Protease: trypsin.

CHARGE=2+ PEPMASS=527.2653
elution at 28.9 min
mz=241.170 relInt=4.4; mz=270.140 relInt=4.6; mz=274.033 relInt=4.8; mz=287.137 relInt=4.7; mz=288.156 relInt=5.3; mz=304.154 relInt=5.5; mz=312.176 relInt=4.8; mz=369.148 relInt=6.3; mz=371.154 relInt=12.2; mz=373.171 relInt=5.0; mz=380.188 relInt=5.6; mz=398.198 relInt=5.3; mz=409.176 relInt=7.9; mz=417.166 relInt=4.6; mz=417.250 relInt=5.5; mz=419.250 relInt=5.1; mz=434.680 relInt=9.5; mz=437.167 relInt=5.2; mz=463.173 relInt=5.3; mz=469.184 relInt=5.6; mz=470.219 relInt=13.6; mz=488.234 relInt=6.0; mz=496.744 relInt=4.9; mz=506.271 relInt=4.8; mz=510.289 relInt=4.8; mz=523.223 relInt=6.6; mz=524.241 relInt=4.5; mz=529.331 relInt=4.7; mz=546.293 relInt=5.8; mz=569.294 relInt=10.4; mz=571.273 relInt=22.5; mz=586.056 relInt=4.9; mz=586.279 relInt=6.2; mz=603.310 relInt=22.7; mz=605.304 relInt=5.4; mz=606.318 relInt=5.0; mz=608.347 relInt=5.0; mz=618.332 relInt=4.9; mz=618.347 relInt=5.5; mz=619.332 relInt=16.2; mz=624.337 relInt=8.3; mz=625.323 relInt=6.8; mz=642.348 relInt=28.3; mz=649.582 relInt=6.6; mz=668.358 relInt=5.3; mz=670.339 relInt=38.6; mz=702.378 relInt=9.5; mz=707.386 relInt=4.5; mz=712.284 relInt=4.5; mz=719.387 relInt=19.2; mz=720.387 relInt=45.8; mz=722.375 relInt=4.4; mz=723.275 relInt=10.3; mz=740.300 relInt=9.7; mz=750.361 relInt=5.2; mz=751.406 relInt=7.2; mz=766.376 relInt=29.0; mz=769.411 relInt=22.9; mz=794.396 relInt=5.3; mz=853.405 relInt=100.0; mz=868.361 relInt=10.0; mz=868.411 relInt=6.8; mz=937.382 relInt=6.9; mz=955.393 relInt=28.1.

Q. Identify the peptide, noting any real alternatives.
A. TVSYGELER, 99%

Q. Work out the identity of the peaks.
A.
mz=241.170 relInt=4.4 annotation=n/a; mz=270.140 relInt=4.6 annotation=b3-H2O; mz=274.033 relInt=4.8 annotation=n/a; mz=287.137 relInt=4.7 annotation=y2-NH3; mz=288.156 relInt=5.3 annotation=b3; mz=304.154 relInt=5.5 annotation=n/a; mz=312.176 relInt=4.8 annotation=n/a; mz=369.148 relInt=6.3 annotation=n/a; mz=371.154 relInt=12.2 annotation=n/a; mz=373.171 relInt=5.0 annotation=n/a; mz=380.188 relInt=5.6 annotation=n/a; mz=398.198 relInt=5.3 annotation=n/a; mz=409.176 relInt=7.9 annotation=n/a; mz=417.166 relInt=4.6 annotation=n/a; mz=417.250 relInt=5.5 annotation=y3; mz=419.250 relInt=5.1 annotation=n/a; mz=434.680 relInt=9.5 annotation=n/a; mz=437.167 relInt=5.2 annotation=int. SYGE; mz=463.173 relInt=5.3 annotation=n/a; mz=469.184 relInt=5.6 annotation=n/a; mz=470.219 relInt=13.6 annotation=n/a; mz=488.234 relInt=6.0 annotation=n/a; mz=496.744 relInt=4.9 annotation=n/a; mz=506.271 relInt=4.8 annotation=n/a; mz=510.289 relInt=4.8 annotation=n/a; mz=523.223 relInt=6.6 annotation=n/a; mz=524.241 relInt=4.5 annotation=n/a; mz=529.331 relInt=4.7 annotation=n/a; mz=546.293 relInt=5.8 annotation=y4; mz=569.294 relInt=10.4 annotation=n/a; mz=571.273 relInt=22.5 annotation=n/a; mz=586.056 relInt=4.9 annotation=n/a; mz=586.279 relInt=6.2 annotation=y5-NH3; mz=603.310 relInt=22.7 annotation=y5; mz=605.304 relInt=5.4 annotation=n/a; mz=606.318 relInt=5.0 annotation=n/a; mz=608.347 relInt=5.0 annotation=n/a; mz=618.332 relInt=4.9 annotation=n/a; mz=618.347 relInt=5.5 annotation=n/a; mz=619.332 relInt=16.2 annotation=n/a; mz=624.337 relInt=8.3 annotation=n/a; mz=625.323 relInt=6.8 annotation=n/a; mz=642.348 relInt=28.3 annotation=n/a; mz=649.582 relInt=6.6 annotation=n/a; mz=668.358 relInt=5.3 annotation=n/a; mz=670.339 relInt=38.6 annotation=n/a; mz=702.378 relInt=9.5 annotation=n/a; mz=707.386 relInt=4.5 annotation=n/a; mz=712.284 relInt=4.5 annotation=n/a; mz=719.387 relInt=19.2 annotation=n/a; mz=720.387 relInt=45.8 annotation=n/a; mz=722.375 relInt=4.4 annotation=a7; mz=723.275 relInt=10.3 annotation=n/a; mz=740.300 relInt=9.7 annotation=n/a; mz=750.361 relInt=5.2 annotation=b7; mz=751.406 relInt=7.2 annotation=n/a; mz=766.376 relInt=29.0 annotation=y6; mz=769.411 relInt=22.9 annotation=n/a; mz=794.396 relInt=5.3 annotation=n/a; mz=853.405 relInt=100.0 annotation=y7; mz=868.361 relInt=10.0 annotation=n/a; mz=868.411 relInt=6.8 annotation=n/a; mz=937.382 relInt=6.9 annotation=n/a; mz=955.393 relInt=28.1 annotation=n/a.

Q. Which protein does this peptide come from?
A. Isoform 2 of Myosin-14 (MYH14, Q7Z406-2), residues 236 to 244.

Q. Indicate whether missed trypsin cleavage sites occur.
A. Missed sites: 0.